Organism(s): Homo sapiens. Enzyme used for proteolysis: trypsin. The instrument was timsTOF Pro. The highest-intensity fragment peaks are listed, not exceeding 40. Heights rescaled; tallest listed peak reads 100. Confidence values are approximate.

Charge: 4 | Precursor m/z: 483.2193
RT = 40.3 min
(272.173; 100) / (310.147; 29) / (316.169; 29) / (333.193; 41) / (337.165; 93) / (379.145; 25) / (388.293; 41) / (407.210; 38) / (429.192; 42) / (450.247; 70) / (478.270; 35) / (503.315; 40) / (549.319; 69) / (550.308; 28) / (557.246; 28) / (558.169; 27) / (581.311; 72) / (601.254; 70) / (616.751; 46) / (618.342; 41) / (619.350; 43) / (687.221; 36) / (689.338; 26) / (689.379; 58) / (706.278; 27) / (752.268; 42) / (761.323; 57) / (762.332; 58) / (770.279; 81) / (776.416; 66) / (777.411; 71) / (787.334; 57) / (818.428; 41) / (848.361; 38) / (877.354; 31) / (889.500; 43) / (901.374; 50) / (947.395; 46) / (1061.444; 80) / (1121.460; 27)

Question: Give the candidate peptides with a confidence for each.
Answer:
1. AHQLVMEGYNWC(pam)HDR	0.99

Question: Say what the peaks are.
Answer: [(337.17, "b3"), (601.25, "y4"), (450.25, "b4"), (549.32, "b5"), (787.33, "y5"), (901.37, "y6"), (616.75, "y9-H2O^2"), (1121.46, "y8")]
Probable co-eluting peptide: NQWQLSADDLKK [z=3] - y3 388.29, b3 429.19, b4 557.25, y7 776.42, y8 889.50